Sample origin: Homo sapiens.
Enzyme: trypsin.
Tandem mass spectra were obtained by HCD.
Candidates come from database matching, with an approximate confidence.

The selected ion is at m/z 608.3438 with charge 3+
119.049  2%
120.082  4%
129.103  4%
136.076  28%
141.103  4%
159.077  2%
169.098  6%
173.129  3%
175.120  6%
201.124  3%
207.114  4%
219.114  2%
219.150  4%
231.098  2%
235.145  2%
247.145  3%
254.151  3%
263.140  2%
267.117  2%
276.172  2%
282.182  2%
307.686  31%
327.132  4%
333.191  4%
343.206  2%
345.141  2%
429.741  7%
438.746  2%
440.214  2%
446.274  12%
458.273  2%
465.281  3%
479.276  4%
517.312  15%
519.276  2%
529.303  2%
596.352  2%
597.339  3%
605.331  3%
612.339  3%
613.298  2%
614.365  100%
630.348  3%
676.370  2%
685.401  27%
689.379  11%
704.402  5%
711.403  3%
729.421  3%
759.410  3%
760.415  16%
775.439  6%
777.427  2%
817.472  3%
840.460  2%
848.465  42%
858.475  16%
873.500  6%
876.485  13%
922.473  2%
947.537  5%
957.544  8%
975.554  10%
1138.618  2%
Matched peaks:
175.12,y1 +R
333.19,y3 +SA
446.27,y4 +L
517.31,y5 +A
614.37,y6 +P
307.69,y6++
685.40,y7 +A
343.21,y7++
848.47,y8 +Y
947.54,y9 +V
247.15,b2 +VF
605.33,b5 +KTE
704.40,b6 +V
775.44,b7 +A
876.49,b8 +T
438.75,b8++
975.55,b9 +V
1138.62,b10 +Y
689.38,b13++ +APA
596.35,y6-H2O
597.34,y6-NH3
858.48,b8-H2O
429.74,b8-H2O++
957.54,b9-H2O
479.28,b9-H2O++
219.15,a2
141.10,internal AP-CO
159.08,internal SA
169.10,internal AP
173.13,internal TV-CO
201.12,internal TV
231.10,internal TE
235.15,internal VY-CO
263.14,internal VY
276.17,internal FK
282.18,internal PAL
120.08,imm. F
136.08,imm. Y
Proposed peptides:
1. VFKTEVATVYAPALSAR, near certain, 99%
Mods: none
Protein: Inhibitory synaptic factor 2A (INSYN2A, Q6ZSG2)
Taxon: Homo sapiens
Precursor neutral mass: 1822.010 Da